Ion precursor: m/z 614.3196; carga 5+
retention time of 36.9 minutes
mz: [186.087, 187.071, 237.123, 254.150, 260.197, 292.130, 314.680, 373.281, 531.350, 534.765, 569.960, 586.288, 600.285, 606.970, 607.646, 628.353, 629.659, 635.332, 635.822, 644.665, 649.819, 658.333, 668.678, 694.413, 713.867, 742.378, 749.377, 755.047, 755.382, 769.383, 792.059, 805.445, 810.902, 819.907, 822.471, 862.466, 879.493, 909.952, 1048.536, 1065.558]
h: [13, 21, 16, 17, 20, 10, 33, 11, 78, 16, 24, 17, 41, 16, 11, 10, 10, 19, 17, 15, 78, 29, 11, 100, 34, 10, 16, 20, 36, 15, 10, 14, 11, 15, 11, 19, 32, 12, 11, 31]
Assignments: int(GQ) (186.09), int(GE) (187.07), y2 (260.20), int(YQ) (292.13), b5²⁺ (314.68), y3 (373.28), y5 (531.35), b9²⁺ (534.77), b10²⁺ (600.29), b15³⁺ (606.97), b5 (628.35), b16³⁺ (644.67), b11²⁺ (649.82), y6 (694.41), b12²⁺ (713.87), b20³⁺ (749.38), b13-H2O²⁺ (755.38), b21³⁺ (792.06), y7-NH3 (805.45), y7 (822.47), y8-NH3 (862.47), y8 (879.49), b15²⁺ (909.95), y10-NH3 (1048.54), y10 (1065.56)
Match: RSRIDYYGGMVKTYQLAGEGQYGTLLK
Posterior probability: 0.99
Modifications: none; Formula: C137H215N37O41S; Monoisotopic mass: 3066.5597 Da; Precursor error: +0.6 ppm; Cleavages seen: 14 of 26; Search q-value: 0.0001; Protein: 26-29kD-proteinase (CtsK1, Q9V3U6); Location: 56-82; Order taken from the database: R1-D5, Y6-G9, T13-Q15, G18-E19, G23-T24, L26-K27

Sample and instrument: In terms of species, the sample is from Drosophila melanogaster. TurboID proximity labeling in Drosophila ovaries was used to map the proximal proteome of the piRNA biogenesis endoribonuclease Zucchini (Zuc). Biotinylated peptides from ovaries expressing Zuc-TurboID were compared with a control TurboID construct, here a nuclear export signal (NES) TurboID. Digestion: trypsin. Measured on Orbitrap Eclipse (HCD).